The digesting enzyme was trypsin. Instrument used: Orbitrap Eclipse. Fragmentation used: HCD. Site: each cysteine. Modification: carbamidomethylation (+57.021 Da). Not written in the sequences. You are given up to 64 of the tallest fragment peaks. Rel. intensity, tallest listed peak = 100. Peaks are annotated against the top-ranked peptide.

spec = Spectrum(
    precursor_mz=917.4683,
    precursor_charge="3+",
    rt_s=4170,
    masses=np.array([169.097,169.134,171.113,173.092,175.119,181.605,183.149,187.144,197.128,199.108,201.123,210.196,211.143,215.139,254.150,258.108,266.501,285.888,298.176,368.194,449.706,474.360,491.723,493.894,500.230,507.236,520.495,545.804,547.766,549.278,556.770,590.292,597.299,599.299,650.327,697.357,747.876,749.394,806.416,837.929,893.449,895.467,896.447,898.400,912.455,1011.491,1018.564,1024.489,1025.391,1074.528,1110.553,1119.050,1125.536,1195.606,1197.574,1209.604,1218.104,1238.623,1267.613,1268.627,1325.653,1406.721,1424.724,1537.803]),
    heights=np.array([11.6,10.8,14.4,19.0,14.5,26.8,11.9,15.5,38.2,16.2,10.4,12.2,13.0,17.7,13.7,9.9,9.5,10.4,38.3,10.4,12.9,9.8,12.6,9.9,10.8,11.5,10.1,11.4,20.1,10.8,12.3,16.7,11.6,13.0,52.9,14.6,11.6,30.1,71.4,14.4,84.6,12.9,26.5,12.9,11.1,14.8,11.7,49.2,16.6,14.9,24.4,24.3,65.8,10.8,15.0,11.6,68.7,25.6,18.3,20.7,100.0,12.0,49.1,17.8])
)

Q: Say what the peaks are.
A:
m/z 175.12: y1 +R
m/z 549.28: y4 +TCL
m/z 650.33: y5 +T
m/z 749.39: y6 +V
m/z 806.42: y7 +G
m/z 893.45: y8 +S
m/z 1024.49: y9 +M
m/z 1125.54: y10 +T
m/z 1238.62: y11 +L
m/z 1325.65: y12 +S
m/z 1424.72: y13 +V
m/z 1537.80: y14 +L
m/z 837.93: y15^2 +H
m/z 1119.05: y20^2
m/z 1218.10: y22^2 +PT
m/z 1268.63: y23^2 +T
m/z 215.14: b2 +LT
m/z 1406.72: y13-H2O
m/z 197.13: b2-H2O
m/z 298.18: b3-H2O
m/z 747.88: b14-H2O^2
m/z 187.14: a2
m/z 171.11: int. TP-CO
m/z 199.11: int. TP
m/z 201.12: int. SL

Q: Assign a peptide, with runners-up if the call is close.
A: {"LTTPTYGDLNHLVSLTMSGVTTCLR": "99%"}

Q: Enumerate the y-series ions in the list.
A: y1, y4, y5, y6, y7, y8, y9, y10, y11, y12, y13, y14, y15, y20, y22 and y23.

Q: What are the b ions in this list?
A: b2.

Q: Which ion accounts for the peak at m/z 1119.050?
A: Identity of m/z 1119.050: y20^2 - the last 20 residues (YGDLNHLVSLTMSGVTTCLR), charge 2+.

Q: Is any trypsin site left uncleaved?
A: None.